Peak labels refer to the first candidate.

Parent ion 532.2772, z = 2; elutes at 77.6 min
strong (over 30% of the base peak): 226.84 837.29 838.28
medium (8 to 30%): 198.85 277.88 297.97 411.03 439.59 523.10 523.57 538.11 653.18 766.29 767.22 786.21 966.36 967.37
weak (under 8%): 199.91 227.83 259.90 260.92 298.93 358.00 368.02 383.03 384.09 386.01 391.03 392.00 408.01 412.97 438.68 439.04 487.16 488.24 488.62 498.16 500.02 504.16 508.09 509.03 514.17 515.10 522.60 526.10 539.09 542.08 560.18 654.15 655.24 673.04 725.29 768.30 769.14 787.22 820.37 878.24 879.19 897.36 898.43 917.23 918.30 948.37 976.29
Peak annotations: 277.88 = y2, 391.03 = y3, 538.11 = y4, 653.18 = y5, 766.29 = y6, 837.29 = y7, 966.36 = y8, 226.84 = b2, 297.97 = b3, 411.03 = b4, 526.10 = b5, 673.04 = b6, 786.21 = b7, 917.23 = b8, 259.90 = y2-H2O, 948.37 = y8-H2O, 508.09 = b5-H2O, 198.85 = a2, 383.03 = a4, 523.10 = precursor-H2O++, 539.09 = y4 M+1, 654.15 = y5 M+1, 767.22 = y6 M+1, 787.22 = b7 M+1, 838.28 = y7 M+1, 918.30 = b8 M+1, 967.37 = y8 M+1
Rank 1: PEALDFIMK
Confidence in the match: 0.99
Also possible: nothing close
PTMs: none
Formula: C49H78N10O14S
Precursor error: -2.0 ppm
Matched intensity: 75%
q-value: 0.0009
Neutral mass: 1062.540 Da
Order taken from the database: none

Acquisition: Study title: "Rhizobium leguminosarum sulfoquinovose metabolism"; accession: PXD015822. The sample is from Rhizobium cf. leguminosarum. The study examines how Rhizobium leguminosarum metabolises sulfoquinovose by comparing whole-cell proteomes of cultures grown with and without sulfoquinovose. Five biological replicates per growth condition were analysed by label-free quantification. The sample: material: whole cell lysate; treatment: sulfoquinovose. Digestion: trypsin. The fragmentation method was CID, and the measurements were made on LTQ Orbitrap Elite. Fragment tolerance: 0.5 m/z.